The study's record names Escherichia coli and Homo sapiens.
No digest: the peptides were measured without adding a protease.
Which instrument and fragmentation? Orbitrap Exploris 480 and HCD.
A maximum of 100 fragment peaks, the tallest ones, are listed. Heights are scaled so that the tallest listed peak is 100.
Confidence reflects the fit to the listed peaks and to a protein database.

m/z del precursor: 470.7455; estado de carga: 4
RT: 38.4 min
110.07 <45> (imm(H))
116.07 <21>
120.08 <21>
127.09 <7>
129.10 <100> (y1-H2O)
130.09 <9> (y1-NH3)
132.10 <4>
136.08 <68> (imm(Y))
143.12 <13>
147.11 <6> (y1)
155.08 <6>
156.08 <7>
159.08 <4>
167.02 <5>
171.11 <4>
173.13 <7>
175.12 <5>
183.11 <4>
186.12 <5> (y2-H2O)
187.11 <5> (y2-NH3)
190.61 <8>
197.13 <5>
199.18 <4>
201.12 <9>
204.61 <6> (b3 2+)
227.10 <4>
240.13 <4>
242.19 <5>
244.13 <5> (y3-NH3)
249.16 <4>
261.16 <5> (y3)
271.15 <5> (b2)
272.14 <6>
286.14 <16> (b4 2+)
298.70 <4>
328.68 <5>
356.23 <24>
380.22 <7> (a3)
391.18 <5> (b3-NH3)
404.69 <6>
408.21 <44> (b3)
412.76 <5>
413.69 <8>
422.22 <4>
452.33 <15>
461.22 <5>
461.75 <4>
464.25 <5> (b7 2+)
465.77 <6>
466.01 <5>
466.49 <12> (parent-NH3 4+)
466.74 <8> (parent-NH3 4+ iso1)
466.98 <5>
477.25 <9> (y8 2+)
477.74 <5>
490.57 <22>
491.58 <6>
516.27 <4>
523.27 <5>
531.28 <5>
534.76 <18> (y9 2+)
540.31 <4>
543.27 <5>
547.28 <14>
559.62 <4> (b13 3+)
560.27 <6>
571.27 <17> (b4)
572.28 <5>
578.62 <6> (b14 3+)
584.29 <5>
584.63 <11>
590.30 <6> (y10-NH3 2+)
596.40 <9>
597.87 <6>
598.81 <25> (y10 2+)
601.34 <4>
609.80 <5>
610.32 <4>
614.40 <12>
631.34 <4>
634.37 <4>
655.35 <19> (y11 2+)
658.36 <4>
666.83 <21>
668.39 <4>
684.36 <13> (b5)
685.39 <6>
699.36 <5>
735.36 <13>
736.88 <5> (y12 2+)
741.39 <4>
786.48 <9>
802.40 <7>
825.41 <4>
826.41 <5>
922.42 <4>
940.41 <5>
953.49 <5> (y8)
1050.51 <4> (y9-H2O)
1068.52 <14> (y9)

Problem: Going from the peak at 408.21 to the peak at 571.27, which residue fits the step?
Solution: It works out to 163.06, which fits tyrosine (Y) (residue mass 163.06).

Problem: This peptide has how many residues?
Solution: 15 residues in total.

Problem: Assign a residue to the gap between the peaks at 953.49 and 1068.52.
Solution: Delta = 115.03; match: aspartate (D) (residue mass 115.03).

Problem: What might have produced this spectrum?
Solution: RNHYLKDIERMYGGK, 99%